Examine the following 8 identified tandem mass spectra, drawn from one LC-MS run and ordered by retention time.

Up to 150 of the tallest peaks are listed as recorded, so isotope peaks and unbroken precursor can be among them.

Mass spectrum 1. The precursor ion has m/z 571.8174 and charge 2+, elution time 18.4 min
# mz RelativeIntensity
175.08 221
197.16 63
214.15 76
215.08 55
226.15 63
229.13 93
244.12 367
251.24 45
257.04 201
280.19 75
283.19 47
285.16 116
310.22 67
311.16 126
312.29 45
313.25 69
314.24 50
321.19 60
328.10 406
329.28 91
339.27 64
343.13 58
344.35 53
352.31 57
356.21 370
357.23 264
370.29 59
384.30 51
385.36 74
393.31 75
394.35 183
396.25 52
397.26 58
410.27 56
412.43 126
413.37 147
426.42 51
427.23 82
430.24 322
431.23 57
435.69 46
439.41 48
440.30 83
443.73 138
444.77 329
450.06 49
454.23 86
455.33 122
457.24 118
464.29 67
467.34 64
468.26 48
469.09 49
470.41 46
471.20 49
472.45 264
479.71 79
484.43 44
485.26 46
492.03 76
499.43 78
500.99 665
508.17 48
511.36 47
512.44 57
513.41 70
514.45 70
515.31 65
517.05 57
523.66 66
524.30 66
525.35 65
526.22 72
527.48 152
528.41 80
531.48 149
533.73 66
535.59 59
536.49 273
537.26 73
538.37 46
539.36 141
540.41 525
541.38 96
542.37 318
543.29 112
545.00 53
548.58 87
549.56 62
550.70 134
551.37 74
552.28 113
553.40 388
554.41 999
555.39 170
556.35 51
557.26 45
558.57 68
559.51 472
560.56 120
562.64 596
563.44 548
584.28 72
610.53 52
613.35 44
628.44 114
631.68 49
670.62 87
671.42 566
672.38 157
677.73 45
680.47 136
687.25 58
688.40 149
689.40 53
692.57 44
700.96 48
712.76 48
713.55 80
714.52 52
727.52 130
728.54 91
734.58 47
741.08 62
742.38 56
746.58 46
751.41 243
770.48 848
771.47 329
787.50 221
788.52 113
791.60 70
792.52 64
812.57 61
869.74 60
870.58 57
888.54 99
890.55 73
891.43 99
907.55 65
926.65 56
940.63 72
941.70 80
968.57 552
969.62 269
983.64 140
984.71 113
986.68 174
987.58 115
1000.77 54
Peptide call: AAGGVVEEVRR
P(correct): 99%
Mods: none | Monoisotopic mass: 1141.6204 Da
Peaks accounted for: 175.08 is y1; 229.13 is a4; 257.04 is b4; 356.21 is b5; 394.35 is y6^2; 413.37 is y3-NH3; 430.24 is y3; 431.23 is y3 13C; 443.73 is y7^2; 455.33 is b6; 472.45 is y8^2; 500.99 is y9^2; 536.49 is y10^2; 559.51 is y4; 560.56 is y4 13C; 562.64 is parent-H2O^2; 584.28 is b7; 688.40 is y5; 689.40 is y5 13C; 787.50 is y6; 788.52 is y6 13C; 812.57 is b9; 968.57 is b10; 969.62 is b10 13C

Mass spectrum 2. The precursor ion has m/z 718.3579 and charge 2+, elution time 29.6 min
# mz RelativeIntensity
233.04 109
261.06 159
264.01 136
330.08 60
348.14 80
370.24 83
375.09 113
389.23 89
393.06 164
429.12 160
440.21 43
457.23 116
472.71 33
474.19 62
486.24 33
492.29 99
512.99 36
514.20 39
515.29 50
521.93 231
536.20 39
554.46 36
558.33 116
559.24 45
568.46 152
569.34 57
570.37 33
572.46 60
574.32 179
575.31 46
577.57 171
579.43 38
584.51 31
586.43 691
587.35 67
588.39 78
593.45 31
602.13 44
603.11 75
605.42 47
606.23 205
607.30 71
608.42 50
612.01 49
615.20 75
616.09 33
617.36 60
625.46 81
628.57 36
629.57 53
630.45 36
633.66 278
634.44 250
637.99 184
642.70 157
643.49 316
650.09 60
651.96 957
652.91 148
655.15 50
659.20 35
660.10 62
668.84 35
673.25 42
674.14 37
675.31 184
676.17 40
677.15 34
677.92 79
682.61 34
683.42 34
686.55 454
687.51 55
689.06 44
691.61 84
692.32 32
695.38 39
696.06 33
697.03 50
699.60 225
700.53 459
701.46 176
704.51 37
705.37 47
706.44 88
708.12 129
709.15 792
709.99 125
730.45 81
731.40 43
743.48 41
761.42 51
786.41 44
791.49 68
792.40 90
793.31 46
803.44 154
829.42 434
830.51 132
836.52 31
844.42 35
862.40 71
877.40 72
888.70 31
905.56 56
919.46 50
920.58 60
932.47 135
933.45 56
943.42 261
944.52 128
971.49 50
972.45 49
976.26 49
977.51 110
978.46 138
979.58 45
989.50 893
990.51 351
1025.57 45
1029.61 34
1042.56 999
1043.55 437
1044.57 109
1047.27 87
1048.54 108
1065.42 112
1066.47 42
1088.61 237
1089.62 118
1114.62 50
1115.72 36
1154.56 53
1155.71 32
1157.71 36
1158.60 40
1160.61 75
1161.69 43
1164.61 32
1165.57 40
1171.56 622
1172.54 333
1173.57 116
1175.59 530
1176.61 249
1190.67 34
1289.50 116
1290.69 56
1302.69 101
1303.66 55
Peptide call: M[+15.9949]ISVGEQTGQLEK
P(correct): 99%
Mods: oxidation on M1 | Monoisotopic mass: 1434.7024 Da
Peaks accounted for: 233.04 is a2; 261.06 is b2; 330.08 is b3-H2O; 348.14 is b3; 389.23 is y3; 429.12 is b4-H2O; 486.24 is b5-H2O; 574.32 is y5; 575.31 is y5 13C; 615.20 is b6-H2O; 616.09 is b6-H2O 13C; 675.31 is y6; 676.17 is y6 13C; 709.15 is parent-H2O^2; 761.42 is b7; 786.41 is y7-NH3; 803.44 is y7; 844.42 is b8-H2O; 862.40 is b8; 919.46 is b9; 932.47 is y8; 933.45 is y8 13C; 971.49 is y9-H2O; 989.50 is y9; 990.51 is y9 13C; 1088.61 is y10; 1089.62 is y10 13C; 1158.60 is y11-NH3; 1160.61 is b11; 1161.69 is b11 13C; 1175.59 is y11; 1176.61 is y11 13C; 1289.50 is b12; 1290.69 is b12 13C

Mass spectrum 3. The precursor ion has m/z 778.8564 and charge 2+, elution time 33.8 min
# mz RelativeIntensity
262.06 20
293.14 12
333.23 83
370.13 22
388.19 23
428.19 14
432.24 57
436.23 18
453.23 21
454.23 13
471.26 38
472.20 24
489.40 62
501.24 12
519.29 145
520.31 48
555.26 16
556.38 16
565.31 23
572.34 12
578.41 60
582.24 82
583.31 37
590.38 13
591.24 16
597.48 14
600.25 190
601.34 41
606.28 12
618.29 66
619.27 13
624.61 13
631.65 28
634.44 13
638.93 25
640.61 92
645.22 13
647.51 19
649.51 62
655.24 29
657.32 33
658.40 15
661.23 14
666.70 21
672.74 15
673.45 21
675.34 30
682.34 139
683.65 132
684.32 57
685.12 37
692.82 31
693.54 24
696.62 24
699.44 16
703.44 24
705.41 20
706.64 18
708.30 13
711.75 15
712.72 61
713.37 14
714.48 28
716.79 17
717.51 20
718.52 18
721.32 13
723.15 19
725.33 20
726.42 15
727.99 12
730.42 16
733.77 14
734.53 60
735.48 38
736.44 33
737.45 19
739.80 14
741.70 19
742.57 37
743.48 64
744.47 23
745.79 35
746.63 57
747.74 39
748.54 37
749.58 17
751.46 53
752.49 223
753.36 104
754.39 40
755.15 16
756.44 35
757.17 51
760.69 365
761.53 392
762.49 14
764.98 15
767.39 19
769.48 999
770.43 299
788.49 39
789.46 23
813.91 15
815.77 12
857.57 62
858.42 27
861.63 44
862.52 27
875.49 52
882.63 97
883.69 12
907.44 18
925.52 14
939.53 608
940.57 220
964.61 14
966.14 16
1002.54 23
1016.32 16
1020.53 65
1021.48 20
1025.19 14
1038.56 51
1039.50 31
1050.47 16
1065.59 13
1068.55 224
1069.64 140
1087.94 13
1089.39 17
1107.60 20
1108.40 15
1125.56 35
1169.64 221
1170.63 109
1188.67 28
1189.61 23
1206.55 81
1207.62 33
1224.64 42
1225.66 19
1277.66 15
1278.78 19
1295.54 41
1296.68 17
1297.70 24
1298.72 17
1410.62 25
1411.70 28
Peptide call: DGSQTEGISYSVADK
P(correct): 99%
Mods: none | Monoisotopic mass: 1555.7002 Da
Peaks accounted for: 333.23 is y3; 370.13 is b4-H2O; 388.19 is b4; 432.24 is y4; 471.26 is b5-H2O; 519.29 is y5; 520.31 is y5 13C; 600.25 is b6-H2O; 618.29 is b6; 619.27 is b6 13C; 640.61 is y12-H2O^2; 657.32 is b7-H2O; 658.40 is b7-H2O 13C; 675.34 is b7; 682.34 is y6; 751.46 is y7-H2O; 752.49 is y7-NH3; 753.36 is y7-NH3 13C; 769.48 is y7; 788.49 is b8; 789.46 is b8 13C; 875.49 is b9; 882.63 is y8; 883.69 is y8 13C; 939.53 is y9; 940.57 is y9 13C; 1020.53 is b10-H2O; 1038.56 is b10; 1039.50 is b10 13C; 1068.55 is y10; 1069.64 is y10 13C; 1125.56 is b11; 1169.64 is y11; 1170.63 is y11 13C; 1206.55 is b12-H2O; 1224.64 is b12; 1225.66 is b12 13C; 1295.54 is b13; 1296.68 is b13 13C; 1297.70 is y12; 1298.72 is y12 13C; 1410.62 is b14

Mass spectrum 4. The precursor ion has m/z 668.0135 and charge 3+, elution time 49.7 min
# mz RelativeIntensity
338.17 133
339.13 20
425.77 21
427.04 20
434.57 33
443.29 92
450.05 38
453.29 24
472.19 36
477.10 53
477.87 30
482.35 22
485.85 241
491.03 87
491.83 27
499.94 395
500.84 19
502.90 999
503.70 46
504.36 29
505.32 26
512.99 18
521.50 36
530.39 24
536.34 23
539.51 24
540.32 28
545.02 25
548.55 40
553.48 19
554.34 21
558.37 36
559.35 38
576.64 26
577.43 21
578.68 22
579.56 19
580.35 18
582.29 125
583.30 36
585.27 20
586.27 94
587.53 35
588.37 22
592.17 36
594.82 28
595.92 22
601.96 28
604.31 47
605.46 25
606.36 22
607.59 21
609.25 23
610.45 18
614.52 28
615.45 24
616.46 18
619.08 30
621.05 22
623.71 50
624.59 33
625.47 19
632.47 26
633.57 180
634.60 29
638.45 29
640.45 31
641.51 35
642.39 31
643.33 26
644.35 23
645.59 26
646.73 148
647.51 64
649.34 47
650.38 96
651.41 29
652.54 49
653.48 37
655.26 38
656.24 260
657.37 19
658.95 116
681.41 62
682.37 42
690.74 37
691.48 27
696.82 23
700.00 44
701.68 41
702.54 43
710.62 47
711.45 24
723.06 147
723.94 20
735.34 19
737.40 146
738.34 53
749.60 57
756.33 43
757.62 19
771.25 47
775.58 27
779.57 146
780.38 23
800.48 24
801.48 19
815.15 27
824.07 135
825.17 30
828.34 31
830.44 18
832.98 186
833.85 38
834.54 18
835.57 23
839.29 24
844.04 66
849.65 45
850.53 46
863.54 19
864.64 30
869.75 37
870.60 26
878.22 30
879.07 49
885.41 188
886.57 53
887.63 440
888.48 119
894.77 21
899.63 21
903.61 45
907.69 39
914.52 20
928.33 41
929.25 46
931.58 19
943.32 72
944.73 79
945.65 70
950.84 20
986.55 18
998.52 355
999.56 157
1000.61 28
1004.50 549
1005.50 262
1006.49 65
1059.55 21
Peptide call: VREGSLENIPGIGM[+15.9949]DLASK
P(correct): 99%
Mods: oxidation on M14 | Monoisotopic mass: 2001.0201 Da
Peaks accounted for: 443.29 is b8^2; 491.03 is b9-H2O^2; 499.94 is b9^2; 502.90 is y10^2; 633.57 is b12^2; 737.40 is y7 or y14^2; 850.53 is y8; 885.41 is b8; 886.57 is b8 13C; 998.52 is b9; 999.56 is b9 13C; 1004.50 is y10; 1005.50 is y10 13C

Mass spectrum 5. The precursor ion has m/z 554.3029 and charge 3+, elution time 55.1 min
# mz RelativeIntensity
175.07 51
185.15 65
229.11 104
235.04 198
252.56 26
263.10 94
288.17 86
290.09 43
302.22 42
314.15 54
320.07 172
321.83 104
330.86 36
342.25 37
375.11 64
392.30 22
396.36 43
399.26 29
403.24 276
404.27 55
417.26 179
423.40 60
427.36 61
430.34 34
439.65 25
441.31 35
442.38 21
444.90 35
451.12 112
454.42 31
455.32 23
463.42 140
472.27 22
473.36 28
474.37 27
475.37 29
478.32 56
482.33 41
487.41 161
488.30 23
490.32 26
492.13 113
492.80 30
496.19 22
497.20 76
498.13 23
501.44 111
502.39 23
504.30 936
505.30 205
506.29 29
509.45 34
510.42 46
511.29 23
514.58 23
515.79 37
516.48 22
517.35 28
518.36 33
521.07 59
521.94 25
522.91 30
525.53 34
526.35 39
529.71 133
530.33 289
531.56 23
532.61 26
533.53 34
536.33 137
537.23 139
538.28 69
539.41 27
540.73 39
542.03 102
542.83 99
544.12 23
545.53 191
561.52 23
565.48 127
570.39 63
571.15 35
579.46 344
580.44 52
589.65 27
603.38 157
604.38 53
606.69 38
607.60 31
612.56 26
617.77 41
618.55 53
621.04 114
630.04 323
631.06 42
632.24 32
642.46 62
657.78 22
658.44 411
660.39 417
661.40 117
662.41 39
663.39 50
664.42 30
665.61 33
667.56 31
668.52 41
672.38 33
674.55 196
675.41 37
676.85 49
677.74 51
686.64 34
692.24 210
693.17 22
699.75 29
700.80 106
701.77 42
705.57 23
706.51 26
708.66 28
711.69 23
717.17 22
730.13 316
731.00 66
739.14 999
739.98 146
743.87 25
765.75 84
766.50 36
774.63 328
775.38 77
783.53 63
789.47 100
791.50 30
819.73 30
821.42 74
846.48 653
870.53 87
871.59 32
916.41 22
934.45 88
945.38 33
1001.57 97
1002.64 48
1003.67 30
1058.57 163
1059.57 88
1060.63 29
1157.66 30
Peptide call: IAELKLDSMGVTIDR
P(correct): 99%
Mods: none | Monoisotopic mass: 1659.8866 Da
Peaks accounted for: 175.07 is y1; 185.15 is b2; 290.09 is y2; 314.15 is b3; 403.24 is y3; 404.27 is y3 13C; 501.44 is b9^2; 504.30 is y4; 505.30 is y4 13C; 529.71 is b10^2; 579.46 is b11^2; 603.38 is y5; 604.38 is y5 13C; 621.04 is b12-H2O^2; 630.04 is b12^2; 660.39 is y6; 661.40 is y6 13C; 668.52 is b6; 674.55 is y12^2; 730.13 is y13-H2O^2; 739.14 is y13^2; 774.63 is y14^2; 783.53 is b7; 791.50 is y7; 870.53 is b8; 871.59 is b8 13C; 1001.57 is b9; 1002.64 is b9 13C; 1058.57 is b10; 1059.57 is b10 13C; 1157.66 is b11

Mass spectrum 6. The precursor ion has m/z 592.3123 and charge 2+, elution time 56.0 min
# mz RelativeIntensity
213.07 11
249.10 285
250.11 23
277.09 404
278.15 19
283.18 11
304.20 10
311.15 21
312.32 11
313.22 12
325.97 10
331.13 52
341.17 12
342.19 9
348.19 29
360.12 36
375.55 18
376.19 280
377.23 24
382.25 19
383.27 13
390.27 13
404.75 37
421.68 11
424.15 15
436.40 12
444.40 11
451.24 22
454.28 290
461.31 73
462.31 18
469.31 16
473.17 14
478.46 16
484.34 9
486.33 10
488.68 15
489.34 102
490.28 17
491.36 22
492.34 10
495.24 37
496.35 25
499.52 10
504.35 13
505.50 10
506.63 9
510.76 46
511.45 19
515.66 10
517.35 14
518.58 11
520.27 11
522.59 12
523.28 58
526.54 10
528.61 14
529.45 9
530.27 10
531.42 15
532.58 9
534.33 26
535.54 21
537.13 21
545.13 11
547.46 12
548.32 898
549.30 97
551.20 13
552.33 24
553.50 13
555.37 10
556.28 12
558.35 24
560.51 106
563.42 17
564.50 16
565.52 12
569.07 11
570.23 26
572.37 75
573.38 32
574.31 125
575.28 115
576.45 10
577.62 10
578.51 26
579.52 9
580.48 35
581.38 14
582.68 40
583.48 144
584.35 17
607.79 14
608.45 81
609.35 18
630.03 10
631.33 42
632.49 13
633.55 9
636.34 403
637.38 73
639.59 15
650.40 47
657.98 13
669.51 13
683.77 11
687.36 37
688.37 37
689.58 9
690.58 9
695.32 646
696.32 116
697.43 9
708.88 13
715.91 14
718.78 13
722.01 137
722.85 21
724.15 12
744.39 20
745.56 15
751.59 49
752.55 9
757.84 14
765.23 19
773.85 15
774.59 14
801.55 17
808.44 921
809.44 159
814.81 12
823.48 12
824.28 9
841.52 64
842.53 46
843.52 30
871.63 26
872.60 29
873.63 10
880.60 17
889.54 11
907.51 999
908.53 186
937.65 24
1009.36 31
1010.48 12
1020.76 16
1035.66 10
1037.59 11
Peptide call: YLVLM[+15.9949]PFER
P(correct): 99%
Mods: oxidation on M5 | Monoisotopic mass: 1182.6107 Da
Peaks accounted for: 249.10 is a2; 277.09 is b2; 376.19 is b3; 377.23 is b3 13C; 404.75 is y6^2; 451.24 is y3; 454.28 is y7^2; 461.31 is a4; 489.34 is b4; 490.28 is b4 13C; 510.76 is y8^2; 548.32 is y4; 549.30 is y4 13C; 583.48 is parent-H2O^2; 608.45 is a5; 636.34 is b5; 637.38 is b5 13C; 695.32 is y5; 696.32 is y5 13C; 808.44 is y6; 809.44 is y6 13C; 907.51 is y7; 908.53 is y7 13C

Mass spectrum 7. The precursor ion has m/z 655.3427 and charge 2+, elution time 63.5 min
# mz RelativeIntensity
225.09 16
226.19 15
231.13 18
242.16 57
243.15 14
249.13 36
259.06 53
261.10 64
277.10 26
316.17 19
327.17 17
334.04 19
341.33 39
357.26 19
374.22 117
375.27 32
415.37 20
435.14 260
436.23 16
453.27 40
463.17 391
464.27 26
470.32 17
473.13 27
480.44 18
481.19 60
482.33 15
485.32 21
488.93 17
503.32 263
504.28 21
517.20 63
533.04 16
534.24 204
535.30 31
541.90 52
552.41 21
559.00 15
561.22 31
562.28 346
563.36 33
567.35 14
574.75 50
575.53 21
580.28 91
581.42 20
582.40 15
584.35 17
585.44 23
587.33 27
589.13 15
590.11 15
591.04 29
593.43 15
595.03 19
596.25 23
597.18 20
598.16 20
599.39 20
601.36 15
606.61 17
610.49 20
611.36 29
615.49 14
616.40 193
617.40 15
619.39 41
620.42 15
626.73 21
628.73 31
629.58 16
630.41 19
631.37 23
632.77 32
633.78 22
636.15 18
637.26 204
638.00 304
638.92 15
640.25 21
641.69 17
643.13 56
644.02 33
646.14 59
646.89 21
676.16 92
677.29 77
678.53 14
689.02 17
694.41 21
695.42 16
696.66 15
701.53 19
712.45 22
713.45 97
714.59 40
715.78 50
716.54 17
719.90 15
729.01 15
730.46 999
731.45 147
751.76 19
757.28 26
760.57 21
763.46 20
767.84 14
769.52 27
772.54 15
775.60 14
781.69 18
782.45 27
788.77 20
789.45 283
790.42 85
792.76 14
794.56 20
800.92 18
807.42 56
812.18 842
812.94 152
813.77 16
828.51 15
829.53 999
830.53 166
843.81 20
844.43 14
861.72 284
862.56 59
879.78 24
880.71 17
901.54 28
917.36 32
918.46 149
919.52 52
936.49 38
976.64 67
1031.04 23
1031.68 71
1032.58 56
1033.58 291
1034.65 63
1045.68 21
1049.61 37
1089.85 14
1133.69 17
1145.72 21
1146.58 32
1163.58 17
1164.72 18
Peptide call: EFGFVNLELNK
P(correct): 99%
Mods: none | Monoisotopic mass: 1308.6714 Da
Peaks accounted for: 249.13 is a2; 259.06 is b2-H2O; 261.10 is y2; 277.10 is b2; 374.22 is y3; 375.27 is y3 13C; 453.27 is a4; 463.17 is b4-H2O; 464.27 is b4-H2O 13C; 481.19 is b4; 482.33 is b4 13C; 485.32 is y4-H2O; 503.32 is y4; 504.28 is y4 13C; 562.28 is b5-H2O; 563.36 is b5-H2O 13C; 580.28 is b5; 581.42 is b5 13C; 599.39 is y5-NH3; 616.40 is y5; 617.40 is y5 13C; 694.41 is b6; 712.45 is y6-H2O; 713.45 is y6-NH3; 714.59 is y6-NH3 13C; 730.46 is y6; 731.45 is y6 13C; 789.45 is b7-H2O; 807.42 is b7; 829.53 is y7; 830.53 is y7 13C; 918.46 is b8-H2O; 936.49 is b8; 976.64 is y8; 1033.58 is y9; 1034.65 is y9 13C; 1049.61 is b9; 1146.58 is b10-NH3

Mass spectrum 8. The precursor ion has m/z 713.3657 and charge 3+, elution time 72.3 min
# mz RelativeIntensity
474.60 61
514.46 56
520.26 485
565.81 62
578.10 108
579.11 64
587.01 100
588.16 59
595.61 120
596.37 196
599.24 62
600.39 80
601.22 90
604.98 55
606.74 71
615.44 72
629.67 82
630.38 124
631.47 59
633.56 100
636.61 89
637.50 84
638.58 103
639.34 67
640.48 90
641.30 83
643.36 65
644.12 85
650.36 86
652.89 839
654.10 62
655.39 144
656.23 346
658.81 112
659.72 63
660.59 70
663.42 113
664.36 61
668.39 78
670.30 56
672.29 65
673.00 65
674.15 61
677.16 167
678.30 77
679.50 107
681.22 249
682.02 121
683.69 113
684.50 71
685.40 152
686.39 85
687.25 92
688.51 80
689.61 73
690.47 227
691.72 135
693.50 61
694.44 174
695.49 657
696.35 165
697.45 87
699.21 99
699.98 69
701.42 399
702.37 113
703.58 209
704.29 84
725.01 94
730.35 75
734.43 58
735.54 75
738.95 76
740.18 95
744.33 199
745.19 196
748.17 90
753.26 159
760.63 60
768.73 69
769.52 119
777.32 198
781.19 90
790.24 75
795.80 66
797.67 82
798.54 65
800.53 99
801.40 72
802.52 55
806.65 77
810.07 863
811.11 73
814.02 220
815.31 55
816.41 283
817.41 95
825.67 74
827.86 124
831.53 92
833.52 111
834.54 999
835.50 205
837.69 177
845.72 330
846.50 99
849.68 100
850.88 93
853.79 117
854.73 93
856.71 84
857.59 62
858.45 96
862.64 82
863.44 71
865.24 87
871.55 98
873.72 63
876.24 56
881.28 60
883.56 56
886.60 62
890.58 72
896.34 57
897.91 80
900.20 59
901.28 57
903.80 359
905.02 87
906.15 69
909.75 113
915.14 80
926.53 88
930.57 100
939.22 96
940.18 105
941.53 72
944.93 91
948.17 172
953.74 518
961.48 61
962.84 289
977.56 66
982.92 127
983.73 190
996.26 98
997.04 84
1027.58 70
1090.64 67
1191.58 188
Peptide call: TIEAWM[+15.9949]TVENIGSGIPLYK
P(correct): 99%
Mods: oxidation on M6 | Monoisotopic mass: 2137.0765 Da
Peaks accounted for: 520.26 is y4; 615.44 is y5-H2O; 652.89 is b11^2; 690.47 is y6; 725.01 is b13^2; 730.35 is b6-H2O; 769.52 is y14^2; 810.07 is b15^2; 834.54 is y8; 835.50 is y8 13C; 858.45 is b16^2; 862.64 is y15^2; 915.14 is b17^2; 1191.58 is b10

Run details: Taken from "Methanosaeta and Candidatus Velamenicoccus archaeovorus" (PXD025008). The sample: run type: fraction series; organism: Methanosaeta and Candidatus Velamenicoccus archaeovorus (enrichment culture); material: cells; medium: methanogenic medium with limonene as carbon source; extract: 10 000 S pellet (10kS cells); fraction: gel slice 01. The peptides come from proteins digested with trypsin. Acquisition: CID on LTQ Orbitrap Velos. Fragment m/z values are accurate only to about 0.5.